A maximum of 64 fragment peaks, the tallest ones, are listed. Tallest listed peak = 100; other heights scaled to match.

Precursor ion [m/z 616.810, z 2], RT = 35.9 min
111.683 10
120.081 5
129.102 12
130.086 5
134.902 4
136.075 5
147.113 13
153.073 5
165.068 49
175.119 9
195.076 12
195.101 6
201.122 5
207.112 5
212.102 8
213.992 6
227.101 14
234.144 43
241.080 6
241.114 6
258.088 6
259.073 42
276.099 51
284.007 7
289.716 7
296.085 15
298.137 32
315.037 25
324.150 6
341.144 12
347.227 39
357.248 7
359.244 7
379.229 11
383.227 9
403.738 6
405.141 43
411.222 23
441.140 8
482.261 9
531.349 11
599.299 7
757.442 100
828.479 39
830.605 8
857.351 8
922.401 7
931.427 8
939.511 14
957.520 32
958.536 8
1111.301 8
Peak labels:
147.113 y_1
234.144 y_2
347.227 y_3
531.349 y_5
757.442 y_7
379.229 y_7²⁺
828.479 y_8
957.520 y_9
276.099 b_2
405.141 b_3
129.102 y_1-H2O
130.086 y_1-NH3
939.511 y_9-H2O
212.102 b_2-CH4SO
258.088 b_2-H2O
259.073 b_2-NH3
341.144 b_3-CH4SO
201.122 internal LS
227.101 internal PE
298.137 internal EAP
411.222 internal PEAI
Possible identities:
  M(+15.99)QEAPEAILSK, probability 0.99
Monoisotopic mass: 1231.6118 Da
Explained intensity: 66%
Bond coverage: 7 of 10
Species: Homo sapiens
Precursor neutral mass: 1231.605 Da
Order taken from the database: M1-Q2, P5-E6, A7-I8

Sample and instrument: Taxon: Homo sapiens. Method used for fragmentation: HCD.